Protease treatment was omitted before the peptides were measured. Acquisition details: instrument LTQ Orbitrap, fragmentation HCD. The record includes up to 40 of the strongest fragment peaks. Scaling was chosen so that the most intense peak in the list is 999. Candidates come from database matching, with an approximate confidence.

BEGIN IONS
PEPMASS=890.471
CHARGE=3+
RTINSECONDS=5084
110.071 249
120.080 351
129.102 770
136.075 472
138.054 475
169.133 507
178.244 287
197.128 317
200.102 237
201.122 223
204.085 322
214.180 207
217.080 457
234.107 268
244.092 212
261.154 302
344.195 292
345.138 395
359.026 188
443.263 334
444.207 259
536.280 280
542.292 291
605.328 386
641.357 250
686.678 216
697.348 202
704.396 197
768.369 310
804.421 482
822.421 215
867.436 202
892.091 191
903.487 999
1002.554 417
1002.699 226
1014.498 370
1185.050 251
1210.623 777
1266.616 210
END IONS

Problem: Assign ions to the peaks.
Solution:
  903.487 b8+
  1210.623 y10+
  169.133 internal PV-CO
  804.421 b7+
  136.075 Imm-Y
  217.080 internal TD
  1002.554 b9+
  345.138 internal TDQ
  1014.498 y8+
  120.080 Imm-F
  443.263 internal PVFV
  197.128 internal PV
  768.369 y6+
  261.154 y2+
  344.195 internal PVF
  542.292 b5+
  536.280 y4+
  444.207 internal VTDQ
  641.357 b6+
  200.102 b2+
  201.122 internal VT
  244.092 internal DQ
  867.436 y7+

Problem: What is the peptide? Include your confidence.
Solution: AQVKDVYVVTDQIPVFVTMFQKN (99%)

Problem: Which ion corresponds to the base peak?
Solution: The signal at m/z 903.487 is annotated b8+: the first 8 residues (AQVKDVYV), charge 1+.

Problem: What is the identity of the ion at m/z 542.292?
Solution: Peak m/z 542.292 -> b5+: the first 5 residues (AQVKD), charge 1+.

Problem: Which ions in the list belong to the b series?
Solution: b2, b5, b6, b7, b8 and b9.